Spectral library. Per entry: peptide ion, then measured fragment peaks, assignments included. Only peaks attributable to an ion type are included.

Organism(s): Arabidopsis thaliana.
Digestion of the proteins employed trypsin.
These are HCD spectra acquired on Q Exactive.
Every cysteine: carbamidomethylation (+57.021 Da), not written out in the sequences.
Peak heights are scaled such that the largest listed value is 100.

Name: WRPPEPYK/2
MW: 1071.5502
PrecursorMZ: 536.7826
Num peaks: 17
129.102 72 y1-H2O
130.086 39 y1-NH3
136.075 28 imm Y
147.113 44 y1
159.091 7 imm W
233.129 25 int(PY-CO)
261.125 8 int(PY)
310.175 23 y2
324.157 9 int(PPE)
326.160 57 b2-NH3
343.189 37 b2
407.230 32 y3
638.343 31 a5
666.337 100 b5
730.378 10 y6
898.461 29 a7
926.450 21 b7
Probability correct: 98%

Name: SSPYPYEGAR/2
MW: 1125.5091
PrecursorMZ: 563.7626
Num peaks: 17
129.066 4 int(GA)
136.076 23 imm Y
147.076 11 a2
158.092 3 y1-NH3
175.072 5 b2
175.119 28 y1
233.129 62 int(PY-CO)
254.116 4 b3-H2O
261.124 13 int(PY)
303.178 11 y3
346.673 16 y6(2+)
390.164 3 int(PYE)
432.221 5 y4
595.285 9 y5
692.337 100 y6
855.403 10 y7
952.454 13 y8
Probability correct: 99%

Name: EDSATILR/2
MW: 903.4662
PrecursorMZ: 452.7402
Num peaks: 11
175.119 80 y1
227.066 28 b2-H2O
245.077 12 b2
271.176 27 y2-NH3
288.203 67 y2
314.099 29 b3-H2O
401.289 33 y3
502.334 100 y4
573.374 46 y5
660.405 59 y6
775.436 13 y7
Probability correct: 99%